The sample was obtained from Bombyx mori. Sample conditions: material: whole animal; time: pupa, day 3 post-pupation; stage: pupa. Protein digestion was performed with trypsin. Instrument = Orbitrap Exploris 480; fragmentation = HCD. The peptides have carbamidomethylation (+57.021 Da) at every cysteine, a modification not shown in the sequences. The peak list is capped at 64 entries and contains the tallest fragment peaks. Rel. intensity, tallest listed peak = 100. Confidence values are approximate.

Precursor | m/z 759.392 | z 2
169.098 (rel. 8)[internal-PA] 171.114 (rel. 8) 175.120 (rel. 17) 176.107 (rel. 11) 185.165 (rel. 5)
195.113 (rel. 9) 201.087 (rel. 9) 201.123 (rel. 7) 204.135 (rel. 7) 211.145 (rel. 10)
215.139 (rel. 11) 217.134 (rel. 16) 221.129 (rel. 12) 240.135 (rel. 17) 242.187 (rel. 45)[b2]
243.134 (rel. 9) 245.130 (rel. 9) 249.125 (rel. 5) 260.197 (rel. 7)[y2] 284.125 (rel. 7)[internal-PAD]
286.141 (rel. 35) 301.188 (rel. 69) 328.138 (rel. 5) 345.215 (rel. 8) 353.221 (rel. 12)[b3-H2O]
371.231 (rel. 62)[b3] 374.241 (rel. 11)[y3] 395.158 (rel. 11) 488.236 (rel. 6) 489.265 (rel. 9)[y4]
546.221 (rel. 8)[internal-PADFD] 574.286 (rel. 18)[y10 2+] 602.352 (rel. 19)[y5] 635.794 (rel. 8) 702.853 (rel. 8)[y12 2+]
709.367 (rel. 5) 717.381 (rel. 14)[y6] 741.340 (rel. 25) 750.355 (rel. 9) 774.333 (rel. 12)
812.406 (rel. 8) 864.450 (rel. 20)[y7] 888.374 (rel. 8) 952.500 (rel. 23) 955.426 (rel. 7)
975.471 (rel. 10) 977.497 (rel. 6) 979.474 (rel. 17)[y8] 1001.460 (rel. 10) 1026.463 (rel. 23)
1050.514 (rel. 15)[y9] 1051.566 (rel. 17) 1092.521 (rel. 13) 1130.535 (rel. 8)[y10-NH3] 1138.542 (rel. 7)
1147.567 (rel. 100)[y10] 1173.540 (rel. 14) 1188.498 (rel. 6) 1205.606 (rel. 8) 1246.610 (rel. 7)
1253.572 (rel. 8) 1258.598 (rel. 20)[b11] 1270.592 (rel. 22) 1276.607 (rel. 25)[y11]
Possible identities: {"LKEPADFDLDNIK": "90%"}
Monoisotopic mass: 1516.7773 Da; Taxon: Bombyx mori; Neutral mass: 1516.769 Da; Order taken from the database: I12-K13